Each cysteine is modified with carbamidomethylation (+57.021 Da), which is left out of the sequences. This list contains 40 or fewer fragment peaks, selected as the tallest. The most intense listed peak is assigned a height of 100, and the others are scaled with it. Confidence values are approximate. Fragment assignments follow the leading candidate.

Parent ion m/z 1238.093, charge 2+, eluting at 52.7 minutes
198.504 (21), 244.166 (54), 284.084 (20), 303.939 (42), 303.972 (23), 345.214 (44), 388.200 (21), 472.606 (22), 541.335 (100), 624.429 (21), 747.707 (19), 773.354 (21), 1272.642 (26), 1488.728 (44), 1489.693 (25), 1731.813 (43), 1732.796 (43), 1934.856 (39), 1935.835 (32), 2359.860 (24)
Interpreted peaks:
ion	m/z
y2 +PK	244.166
y3 +T	345.214
y5 +PV	541.335
y11	1272.642
y13 +SE	1488.728
y16 +GGE	1731.813
b3 +VKC	388.200
b17	1934.856
Possible sequences:
1) VKCENLGGESEWSEISEPVTPK, probability 90%
Modifications: only the fixed ones
Molecular formula: C106H167N27O39S
Bonds covered: 7 of 21
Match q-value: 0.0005
Source protein: Titin (Ttn, A2ASS6)
Location: 32688-32709
Organism: Mus musculus

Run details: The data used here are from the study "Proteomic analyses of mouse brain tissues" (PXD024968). The sample is from Mus musculus. Enzyme: trypsin. Instrument: Q Exactive HF, HCD.